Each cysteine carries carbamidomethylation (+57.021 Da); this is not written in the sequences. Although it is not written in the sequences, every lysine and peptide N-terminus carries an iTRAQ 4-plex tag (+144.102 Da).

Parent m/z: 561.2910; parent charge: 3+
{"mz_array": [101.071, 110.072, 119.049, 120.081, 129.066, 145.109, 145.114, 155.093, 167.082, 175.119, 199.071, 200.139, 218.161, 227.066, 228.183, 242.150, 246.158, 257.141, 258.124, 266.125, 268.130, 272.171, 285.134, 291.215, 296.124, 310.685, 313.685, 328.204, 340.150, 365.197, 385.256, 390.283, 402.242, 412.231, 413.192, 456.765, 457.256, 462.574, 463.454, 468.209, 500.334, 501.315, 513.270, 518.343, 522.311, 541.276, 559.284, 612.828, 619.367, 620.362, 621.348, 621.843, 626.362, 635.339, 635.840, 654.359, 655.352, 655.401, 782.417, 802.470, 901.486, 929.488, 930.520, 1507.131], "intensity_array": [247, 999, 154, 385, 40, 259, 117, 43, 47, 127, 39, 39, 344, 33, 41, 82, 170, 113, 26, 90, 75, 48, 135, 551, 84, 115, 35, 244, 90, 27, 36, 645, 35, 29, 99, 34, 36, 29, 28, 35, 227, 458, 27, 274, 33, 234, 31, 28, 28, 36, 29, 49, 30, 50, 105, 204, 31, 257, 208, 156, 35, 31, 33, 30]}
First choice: TPS[Phospho]EIQFHQVK
How sure: 0.99
Backbone bonds with an ion: 8 of 10
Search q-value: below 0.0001
Taxon: Mus musculus
Neutral mass: 1680.851 Da
Order taken from the database: P2-E4
Identified fragments: 291.215 is y_1+, 390.283 is y_2+, 518.343 is y_3+, 655.401 is y_4+, 328.204 is y_4++, 802.470 is y_5+, 930.520 is y_6+, 522.311 is y_7++, 246.158 is b_1+, 500.334 is y_3-H2O+, 501.315 is y_3-NH3+, 457.256 is y_6-NH3++, 621.348 is y_9-H3PO4++, 412.231 is b_3-H3PO4+, 541.276 is b_4-H3PO4+, 654.359 is b_5-H3PO4+, 782.417 is b_6-H3PO4+, 929.488 is b_7-H3PO4+, 218.161 is a_1+, 242.150 is internal-IQ, 257.141 is internal-FH-CO, 266.125 is internal-HQ, 285.134 is internal-FH, 365.197 is internal-HQV, 413.192 is internal-QFH, 101.071 is immonium Q, 110.072 is immonium H, 120.081 is immonium F, 145.109 is cleaved tag

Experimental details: Sample: Mus musculus. Sample details: material: primary astrocytes; extract: singly phosphorylated peptides; fraction: 2. Peptides were produced with trypsin as the protease. The mass spectrometer was Q Exactive.